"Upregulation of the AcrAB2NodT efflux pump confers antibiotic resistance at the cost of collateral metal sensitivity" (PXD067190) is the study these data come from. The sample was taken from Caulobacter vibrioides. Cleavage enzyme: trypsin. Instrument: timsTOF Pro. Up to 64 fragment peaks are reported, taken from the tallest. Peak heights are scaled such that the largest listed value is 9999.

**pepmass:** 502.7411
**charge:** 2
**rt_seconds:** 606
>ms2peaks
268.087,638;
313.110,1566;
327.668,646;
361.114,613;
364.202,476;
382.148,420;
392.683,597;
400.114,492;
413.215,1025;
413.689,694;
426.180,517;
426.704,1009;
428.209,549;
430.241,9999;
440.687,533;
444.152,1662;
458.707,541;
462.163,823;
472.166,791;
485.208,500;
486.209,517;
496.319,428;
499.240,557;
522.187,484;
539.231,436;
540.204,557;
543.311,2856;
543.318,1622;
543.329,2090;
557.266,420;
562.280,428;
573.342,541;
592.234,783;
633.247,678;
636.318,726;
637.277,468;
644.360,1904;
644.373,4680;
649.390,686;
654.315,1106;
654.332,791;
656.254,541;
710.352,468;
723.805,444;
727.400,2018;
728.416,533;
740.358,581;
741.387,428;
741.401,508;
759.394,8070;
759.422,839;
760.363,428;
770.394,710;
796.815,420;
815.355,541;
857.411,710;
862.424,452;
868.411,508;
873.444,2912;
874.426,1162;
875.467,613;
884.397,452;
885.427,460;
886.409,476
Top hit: MNDTIPSAR (99%)
Elemental formula: C40H69N13O15S
Precursor error: -8.0 ppm
Bonds covered: 5 of 8
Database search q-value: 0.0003
Measured neutral mass: 1003.468 Da
Residues whose order the peaks leave open: P6-R9
Fragment ions:
361.114 → b3
413.215 → y4-NH3
430.241 → y4
444.152 → b4-H2O
462.163 → b4
543.329 → y5
644.373 → y6
741.387 → y7-H2O
759.394 → y7
873.444 → y8